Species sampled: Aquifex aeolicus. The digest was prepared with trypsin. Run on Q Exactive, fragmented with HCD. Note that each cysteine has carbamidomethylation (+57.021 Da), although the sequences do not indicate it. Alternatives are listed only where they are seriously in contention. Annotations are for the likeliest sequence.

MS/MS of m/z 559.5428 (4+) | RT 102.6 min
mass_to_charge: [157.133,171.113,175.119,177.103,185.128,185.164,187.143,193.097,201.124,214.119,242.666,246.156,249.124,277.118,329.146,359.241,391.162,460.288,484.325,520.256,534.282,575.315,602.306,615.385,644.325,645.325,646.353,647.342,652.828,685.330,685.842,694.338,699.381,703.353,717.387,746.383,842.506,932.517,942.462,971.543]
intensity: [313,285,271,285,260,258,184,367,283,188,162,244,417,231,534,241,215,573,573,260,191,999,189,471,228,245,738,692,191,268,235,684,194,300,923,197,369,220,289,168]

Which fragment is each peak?
175.119 is y1 +R; 246.156 is y2 +A; 359.241 is y3 +I; 460.288 is y4 +T; 575.315 is y5 +D; 646.353 is y6 +A; 717.387 is y7 +A; 214.119 is b2 +VN; 329.146 is b3 +D; 652.828 is b12++; 703.353 is b13++ +T; 699.381 is y7-H2O; 694.338 is b13-H2O++; 157.133 is internal IA-CO; 171.113 is internal LG; 185.128 is internal IA

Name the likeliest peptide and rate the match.
VNDVPHLGHAYTTIAADTIAR
ID confidence: 0.99